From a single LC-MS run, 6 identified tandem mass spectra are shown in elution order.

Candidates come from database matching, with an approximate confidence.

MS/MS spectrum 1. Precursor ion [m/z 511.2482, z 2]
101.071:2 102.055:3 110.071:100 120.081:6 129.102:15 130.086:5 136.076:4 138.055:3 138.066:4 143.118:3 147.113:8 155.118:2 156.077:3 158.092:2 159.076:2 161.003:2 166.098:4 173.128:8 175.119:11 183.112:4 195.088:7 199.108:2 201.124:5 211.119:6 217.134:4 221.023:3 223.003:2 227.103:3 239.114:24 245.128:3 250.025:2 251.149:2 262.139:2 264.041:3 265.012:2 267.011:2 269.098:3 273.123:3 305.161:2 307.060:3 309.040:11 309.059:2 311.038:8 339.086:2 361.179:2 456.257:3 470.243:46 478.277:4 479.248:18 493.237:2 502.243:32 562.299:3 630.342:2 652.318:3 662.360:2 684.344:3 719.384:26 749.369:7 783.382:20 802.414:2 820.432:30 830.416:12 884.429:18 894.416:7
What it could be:
#1 HTGGTM(ox)VFR | fairly confident
Modified residues: oxidation on M6; Chemical formula: C43H68N14O13S; Intensity explained: 56%
What each peak is:
ion	m/z
imm(H)	110.071
imm(F)	120.081
y1-NH3	158.092
internal TG	159.076
y1	175.119
a2	211.119
b2	239.114
y2-NH3	305.161
precursor-CH4SO++	479.248
precursor-H2O++	502.243
y5-NH3	652.318
y6-CH4SO	662.360
y7-CH4SO	719.384
y7	783.382
y8-CH4SO	820.432
y8	884.429

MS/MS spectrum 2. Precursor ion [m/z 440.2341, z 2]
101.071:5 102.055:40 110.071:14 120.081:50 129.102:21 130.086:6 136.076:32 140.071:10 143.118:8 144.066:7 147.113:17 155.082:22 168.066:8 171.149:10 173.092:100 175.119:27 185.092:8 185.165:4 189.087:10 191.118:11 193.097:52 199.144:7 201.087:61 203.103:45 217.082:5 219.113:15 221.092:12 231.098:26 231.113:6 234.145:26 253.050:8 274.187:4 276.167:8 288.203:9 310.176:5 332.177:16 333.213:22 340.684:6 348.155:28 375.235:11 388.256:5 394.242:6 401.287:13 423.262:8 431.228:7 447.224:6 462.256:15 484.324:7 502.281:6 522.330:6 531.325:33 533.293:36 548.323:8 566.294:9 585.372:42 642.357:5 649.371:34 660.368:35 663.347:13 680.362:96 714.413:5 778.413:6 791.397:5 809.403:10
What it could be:
#1 TETM(ox)ILR | fairly confident
Modified residues: oxidation on M4; Chemical formula: C36H66N10O13S; Intensity explained: 22%
What each peak is:
ion	m/z
imm(E)	102.055
y1	175.119
a2	203.103
b2	231.098
y2	288.203
y3	401.287
precursor-H2O++	431.228
y4-CH4SO	484.324
y4	548.323
y5-CH4SO	585.372
y5	649.371
y6-CH4SO	714.413
y6	778.413

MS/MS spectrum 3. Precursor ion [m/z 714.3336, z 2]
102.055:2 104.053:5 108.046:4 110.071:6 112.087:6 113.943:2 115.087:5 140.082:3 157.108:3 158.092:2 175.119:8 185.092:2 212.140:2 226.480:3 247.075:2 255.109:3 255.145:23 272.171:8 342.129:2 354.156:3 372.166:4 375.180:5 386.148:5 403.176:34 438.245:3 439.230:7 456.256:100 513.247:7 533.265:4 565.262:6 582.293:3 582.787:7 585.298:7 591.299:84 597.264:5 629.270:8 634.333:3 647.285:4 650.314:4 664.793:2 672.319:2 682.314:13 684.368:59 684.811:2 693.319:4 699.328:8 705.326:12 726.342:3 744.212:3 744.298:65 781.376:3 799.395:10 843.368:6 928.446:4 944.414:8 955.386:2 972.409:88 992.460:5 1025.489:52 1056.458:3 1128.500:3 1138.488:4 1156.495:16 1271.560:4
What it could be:
#1 MDRPEDVEPSPR | confident
Modified residues: none; Chemical formula: C58H94N18O22S; Intensity explained: 85%
What each peak is:
ion	m/z
imm(E)	102.055
imm(M)	104.053
imm(R-NH3)	112.087
y1-H2O	157.108
y1-NH3	158.092
y1	175.119
internal PS	185.092
b2	247.075
y2-NH3	255.145
y2	272.171
internal PED	342.129
a3	375.180
b3-NH3	386.148
b3	403.176
y4-H2O	438.245
y4-NH3	439.230
y4	456.256
y9++	513.247
y10-H2O++	582.293
y10-NH3++	582.787
y5	585.298
y10++	591.299
b5	629.270
y6	684.368
precursor-H2O++	705.326
b6	744.298
y7	799.395
b7	843.368
a8	944.414
b8-NH3	955.386
b8	972.409
y9	1025.489
a10	1128.500
b10-H2O	1138.488
b10	1156.495

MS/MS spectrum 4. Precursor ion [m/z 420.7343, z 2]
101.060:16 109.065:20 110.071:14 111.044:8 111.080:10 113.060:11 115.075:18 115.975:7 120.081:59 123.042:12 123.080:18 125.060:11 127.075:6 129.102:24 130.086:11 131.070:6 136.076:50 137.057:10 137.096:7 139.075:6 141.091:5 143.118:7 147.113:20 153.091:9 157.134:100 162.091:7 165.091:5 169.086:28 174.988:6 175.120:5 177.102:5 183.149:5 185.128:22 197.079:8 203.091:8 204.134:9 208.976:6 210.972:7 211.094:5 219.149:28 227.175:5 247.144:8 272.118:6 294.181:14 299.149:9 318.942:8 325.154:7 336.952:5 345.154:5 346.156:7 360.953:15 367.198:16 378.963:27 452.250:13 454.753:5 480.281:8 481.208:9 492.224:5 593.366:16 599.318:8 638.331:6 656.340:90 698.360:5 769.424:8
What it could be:
#1 ALGFGTFK | confident
Modified residues: none; Chemical formula: C41H61N9O10; Intensity explained: 41%
What each peak is:
ion	m/z
imm(F)	120.081
y1-H2O	129.102
y1-NH3	130.086
y1	147.113
a2	157.134
b2	185.128
y2	294.181
y4	452.250
y5	599.318
y6-H2O	638.331
y6	656.340
y7	769.424

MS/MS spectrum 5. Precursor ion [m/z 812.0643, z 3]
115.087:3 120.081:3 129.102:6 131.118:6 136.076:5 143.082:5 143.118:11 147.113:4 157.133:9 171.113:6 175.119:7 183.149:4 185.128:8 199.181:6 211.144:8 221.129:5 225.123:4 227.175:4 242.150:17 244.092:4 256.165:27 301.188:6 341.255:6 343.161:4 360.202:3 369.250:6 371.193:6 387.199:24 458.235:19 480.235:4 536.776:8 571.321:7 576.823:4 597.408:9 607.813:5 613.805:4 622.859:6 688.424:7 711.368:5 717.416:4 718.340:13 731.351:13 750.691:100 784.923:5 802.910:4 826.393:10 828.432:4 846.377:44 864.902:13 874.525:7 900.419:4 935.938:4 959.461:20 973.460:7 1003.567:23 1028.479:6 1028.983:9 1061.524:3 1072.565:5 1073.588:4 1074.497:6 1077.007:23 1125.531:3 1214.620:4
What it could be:
#1 IAPPGGAAAPYYTGPSEDFSRPGR | fairly confident
Modified residues: none; Chemical formula: C109H160N30O34; Intensity explained: 34%
What each peak is:
ion	m/z
imm(F)	120.081
imm(Y)	136.076
a2	157.133
y1	175.119
b2	185.128
y6++	360.202
y21+++	718.340
y22+++	750.691
y15++	864.902
y16++	900.419
y17++	935.938
y20++	1028.479
y20++ isotope	1028.983
y21++	1077.007
y22++	1125.531

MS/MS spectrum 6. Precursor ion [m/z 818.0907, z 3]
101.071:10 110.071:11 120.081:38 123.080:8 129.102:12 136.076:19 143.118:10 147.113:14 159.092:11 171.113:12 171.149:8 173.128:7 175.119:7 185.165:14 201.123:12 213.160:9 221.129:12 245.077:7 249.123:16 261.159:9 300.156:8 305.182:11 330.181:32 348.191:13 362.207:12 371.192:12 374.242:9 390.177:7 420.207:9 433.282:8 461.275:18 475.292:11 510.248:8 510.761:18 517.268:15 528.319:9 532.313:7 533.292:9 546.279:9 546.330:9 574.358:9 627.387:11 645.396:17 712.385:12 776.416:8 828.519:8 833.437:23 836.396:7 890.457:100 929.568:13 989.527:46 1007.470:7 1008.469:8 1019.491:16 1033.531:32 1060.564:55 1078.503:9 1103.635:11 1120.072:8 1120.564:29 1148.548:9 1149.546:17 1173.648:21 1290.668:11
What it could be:
#1 TFAQYGPALAAAGLSPNDGLGGIYK | fairly confident
Modified residues: none; Chemical formula: C112H170N28O34; Intensity explained: 22%
What each peak is:
ion	m/z
imm(Q)	101.071
imm(F)	120.081
y1-H2O	129.102
imm(Y)	136.076
y1	147.113
a2	221.129
b2	249.123
y10++	517.268
b8	836.396
y10	1033.531
y11	1120.564
y13	1290.668
Further peaks fit a co-eluting peptide: VTFLLAVGGGSVLDGTK (2+, m/z 817.46): b2 201.123, y3 305.182, b3 348.191, y4 420.207, b4 461.275, y5 533.292, b5 574.358, b6 645.396, y8 776.416, y9 833.437, y10 890.457, y11 989.527, y12 1060.564, y13 1173.648

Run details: The proteins were cleaved with trypsin. The measurements used Orbitrap Exploris 480 as the mass spectrometer and HCD for fragmentation.